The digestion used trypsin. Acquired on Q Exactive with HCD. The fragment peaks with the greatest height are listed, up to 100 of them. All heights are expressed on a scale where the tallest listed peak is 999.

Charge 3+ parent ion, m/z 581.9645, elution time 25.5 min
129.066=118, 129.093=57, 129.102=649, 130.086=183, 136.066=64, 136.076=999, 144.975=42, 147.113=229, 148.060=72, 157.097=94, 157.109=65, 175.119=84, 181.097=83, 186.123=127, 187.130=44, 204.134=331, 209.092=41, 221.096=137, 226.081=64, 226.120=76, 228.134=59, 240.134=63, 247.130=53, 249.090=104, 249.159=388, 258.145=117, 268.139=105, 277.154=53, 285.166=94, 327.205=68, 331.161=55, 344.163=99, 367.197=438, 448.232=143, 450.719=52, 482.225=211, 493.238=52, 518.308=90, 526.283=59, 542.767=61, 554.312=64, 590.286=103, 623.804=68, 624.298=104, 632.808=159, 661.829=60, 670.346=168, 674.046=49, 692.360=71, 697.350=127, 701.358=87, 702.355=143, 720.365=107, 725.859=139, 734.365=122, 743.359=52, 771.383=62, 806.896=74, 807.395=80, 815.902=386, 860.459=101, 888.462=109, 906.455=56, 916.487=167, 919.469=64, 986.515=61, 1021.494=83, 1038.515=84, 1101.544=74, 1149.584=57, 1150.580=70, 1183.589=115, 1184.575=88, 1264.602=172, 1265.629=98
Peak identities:
- 147.11: y1
- 204.13: y2
- 367.20: y3
- 482.23: y4
- 697.35: y6
- 670.35: y12++
- 734.37: y13++
- 815.90: y14++
- 277.15: b2
- 129.10: y1-H2O
- 130.09: y1-NH3
- 186.12: y2-H2O
- 807.40: y7-H2O
- 661.83: y12-NH3++
- 725.86: y13-NH3++
- 806.90: y14-H2O++
- 249.16: a2
- 285.17: int. QR
- 331.16: int. SKD
- 448.23: int. YQR
- 136.08: imm(Y)
Suggested sequence: IYQRPFGGQSKDYGK
ID confidence: confident, 99%
Competing matches: none
Monoisotopic mass: 1742.8740 Da
Precursor mass error: -1.3 ppm
Explained intensity: 53%
Bonds covered: 8 of 14
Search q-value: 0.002
Observed mass: 1742.872 Da
Order taken from the database: R4-Q9, S10-K11